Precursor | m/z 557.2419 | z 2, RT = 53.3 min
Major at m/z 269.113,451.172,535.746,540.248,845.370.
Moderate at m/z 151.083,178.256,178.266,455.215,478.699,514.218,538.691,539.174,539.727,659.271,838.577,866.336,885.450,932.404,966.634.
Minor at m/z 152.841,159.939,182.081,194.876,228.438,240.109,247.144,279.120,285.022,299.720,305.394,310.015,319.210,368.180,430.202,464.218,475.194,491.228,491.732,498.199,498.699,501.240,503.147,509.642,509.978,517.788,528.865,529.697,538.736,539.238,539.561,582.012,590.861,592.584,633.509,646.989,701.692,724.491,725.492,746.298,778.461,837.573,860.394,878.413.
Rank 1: EAM[Oxidation]DPVSVSY, high
Elemental formula: C47H72N10O19S | Bond coverage: 4 of 9 | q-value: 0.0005 | Observed mass: 1112.469 Da | Residues whose order the peaks leave open: E1-V6
Peak identities: [(182.081, "y1"), (269.113, "y2"), (368.180, "y3"), (455.215, "y4"), (659.271, "b6"), (746.298, "b7"), (845.370, "b8"), (932.404, "b9")]

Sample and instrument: The specimen is from Homo sapiens. Conditions of this sample: material: brain tumor tissue; clinical group: medulloblastoma; extract: HLA class I immunoprecipitation (W6/32). Proteolytic digestion was not part of the sample preparation. The instrument was Orbitrap Fusion Lumos, and the fragmentation method was CID.